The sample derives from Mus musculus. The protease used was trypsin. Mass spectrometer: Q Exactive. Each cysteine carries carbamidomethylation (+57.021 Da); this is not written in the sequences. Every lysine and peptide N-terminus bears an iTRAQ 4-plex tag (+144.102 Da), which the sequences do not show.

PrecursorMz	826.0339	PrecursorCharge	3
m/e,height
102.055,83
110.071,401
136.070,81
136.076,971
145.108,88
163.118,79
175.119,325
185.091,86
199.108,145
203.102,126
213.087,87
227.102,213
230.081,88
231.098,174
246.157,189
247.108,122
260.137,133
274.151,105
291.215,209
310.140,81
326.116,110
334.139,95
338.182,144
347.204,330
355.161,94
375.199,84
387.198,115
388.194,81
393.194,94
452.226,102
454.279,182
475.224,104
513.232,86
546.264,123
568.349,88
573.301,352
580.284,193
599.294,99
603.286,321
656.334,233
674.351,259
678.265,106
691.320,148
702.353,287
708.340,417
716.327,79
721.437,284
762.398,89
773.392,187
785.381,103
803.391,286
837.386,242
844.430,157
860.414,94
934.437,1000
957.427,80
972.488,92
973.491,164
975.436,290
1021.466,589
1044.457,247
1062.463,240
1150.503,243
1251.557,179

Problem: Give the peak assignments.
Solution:
* 102.055 = E immonium
* 136.076 = Y immonium
* 145.108 = tag ion
* 175.119 = y1+
* 185.091 = SP internal
* 199.108 = TP internal
* 203.102 = ET-CO internal
* 213.087 = ET-H2O internal
* 227.102 = PE internal
* 231.098 = ET internal
* 246.157 = b1+
* 338.182 = y2+
* 347.204 = b2+
* 355.161 = PEQ internal
* 452.226 = y3+
* 573.301 = b4+
* 580.284 = y4+
* 656.334 = b5-H2O+
* 674.351 = b5+
* 691.320 = y5-NH3+
* 708.340 = y5+
* 785.381 = b6-H2O+
* 803.391 = b6+
* 837.386 = y6+
* 860.414 = b7+
* 934.437 = y7+
* 957.427 = b8-H2O+
* 975.436 = b8+
* 1021.466 = y8+
* 1044.457 = b9-H2O+
* 1062.463 = b9+
* 1150.503 = y9+
* 1251.557 = y10+

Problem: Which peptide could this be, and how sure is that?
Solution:
- TTPETEGDSYTESPEQQNYR - confident, 99%

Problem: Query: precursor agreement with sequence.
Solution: The expected m/z is 826.0338, making the error +0.1 ppm.

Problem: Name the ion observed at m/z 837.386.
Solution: m/z 837.386, ion y6+, the last 6 residues (EQQNYR), charge 1+.